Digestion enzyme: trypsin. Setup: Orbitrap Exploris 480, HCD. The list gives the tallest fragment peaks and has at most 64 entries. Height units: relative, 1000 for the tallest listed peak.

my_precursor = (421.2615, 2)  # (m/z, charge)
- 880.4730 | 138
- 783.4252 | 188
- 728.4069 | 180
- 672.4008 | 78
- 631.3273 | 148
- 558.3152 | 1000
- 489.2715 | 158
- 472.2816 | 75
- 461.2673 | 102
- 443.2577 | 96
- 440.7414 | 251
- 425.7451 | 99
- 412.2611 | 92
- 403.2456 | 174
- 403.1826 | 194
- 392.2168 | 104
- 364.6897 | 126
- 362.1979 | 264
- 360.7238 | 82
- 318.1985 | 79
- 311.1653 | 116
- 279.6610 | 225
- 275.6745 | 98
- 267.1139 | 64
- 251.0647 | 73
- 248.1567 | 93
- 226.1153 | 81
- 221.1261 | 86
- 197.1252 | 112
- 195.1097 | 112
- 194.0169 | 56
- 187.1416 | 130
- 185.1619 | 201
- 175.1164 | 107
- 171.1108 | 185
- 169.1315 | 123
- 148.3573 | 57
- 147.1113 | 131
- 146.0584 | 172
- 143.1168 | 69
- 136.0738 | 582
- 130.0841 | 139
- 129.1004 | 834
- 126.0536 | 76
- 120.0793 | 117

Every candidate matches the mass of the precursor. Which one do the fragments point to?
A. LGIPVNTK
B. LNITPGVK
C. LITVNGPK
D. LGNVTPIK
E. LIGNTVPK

The answer is A.

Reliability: very strong, 99%
Peak assignments:
y1-H2O	129.1004
y1-NH3	130.0841
a2	143.1168
y1	147.1113
b2	171.1108
y2	248.1567
y5++	279.6610
internal PVN	311.1653
y3	362.1979
y4-H2O	443.2577
y4	461.2673
y5	558.3152